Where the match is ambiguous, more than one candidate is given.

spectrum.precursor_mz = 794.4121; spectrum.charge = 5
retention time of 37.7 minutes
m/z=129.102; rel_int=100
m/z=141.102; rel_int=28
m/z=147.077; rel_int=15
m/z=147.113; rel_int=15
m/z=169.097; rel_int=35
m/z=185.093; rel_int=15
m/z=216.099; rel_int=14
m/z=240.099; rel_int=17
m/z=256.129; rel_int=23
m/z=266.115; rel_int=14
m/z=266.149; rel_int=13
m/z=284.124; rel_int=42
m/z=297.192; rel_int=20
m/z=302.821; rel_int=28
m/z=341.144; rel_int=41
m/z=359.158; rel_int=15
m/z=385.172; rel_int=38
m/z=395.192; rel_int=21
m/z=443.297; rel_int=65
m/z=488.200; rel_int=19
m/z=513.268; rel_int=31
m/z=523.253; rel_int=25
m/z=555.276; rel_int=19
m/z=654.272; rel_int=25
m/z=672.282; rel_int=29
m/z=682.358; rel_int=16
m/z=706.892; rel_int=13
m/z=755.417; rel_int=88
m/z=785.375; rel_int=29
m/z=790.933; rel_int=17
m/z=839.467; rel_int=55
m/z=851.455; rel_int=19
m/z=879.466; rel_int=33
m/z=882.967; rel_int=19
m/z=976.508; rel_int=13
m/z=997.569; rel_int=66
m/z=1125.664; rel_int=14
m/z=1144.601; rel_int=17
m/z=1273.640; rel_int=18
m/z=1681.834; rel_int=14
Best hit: (ac)-ASTGETTLPERPKEAAPPAEQSPAPTGEKPAEEKPAKK
Assignment confidence: 90%
Formula: C171H279N47O61
Calculated monoisotopic mass: 3967.0175 Da
Mass error: +1.7 ppm
Intensity explained: 81%
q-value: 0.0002
Observed mass: 3967.024 Da
Order not fixed by the main ion series: A1-G4, T6-A16, P17-Q21, T26-E28, P30-K34, P35-K37
Peak assignments: 129.102 y1-H2O+; 755.417 y14++; 997.569 y9+; 443.297 y4+; 839.467 y16++; 284.124 b3-H2O+; 341.144 b4-H2O+; 385.172 int. PTGE; 169.097 int. AP; 513.268 int. PTGEK; 672.282 b7-H2O+; 785.375 b8-H2O+; 141.102 int. AP-CO; 523.253 int. PPAEQ; 256.129 int. SPA; 395.192 int. PPAE; 297.192 int. KPA; 882.967 y17++; 488.200 b5+; 555.276 int. PAEEK; 790.933 y15++; 147.113 y1+; 185.093 int. SP; 359.158 b4+; 216.099 int. QS; 1681.834 b16+; 1125.664 y10+; 266.149 int. APP; 706.892 y13++

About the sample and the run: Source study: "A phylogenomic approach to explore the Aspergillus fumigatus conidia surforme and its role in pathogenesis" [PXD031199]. Experimental condition: material: conidial surface peptides (trypsin shaving); medium: potato dextrose agar. Digested with trypsin. Spectra were acquired on Q Exactive HF.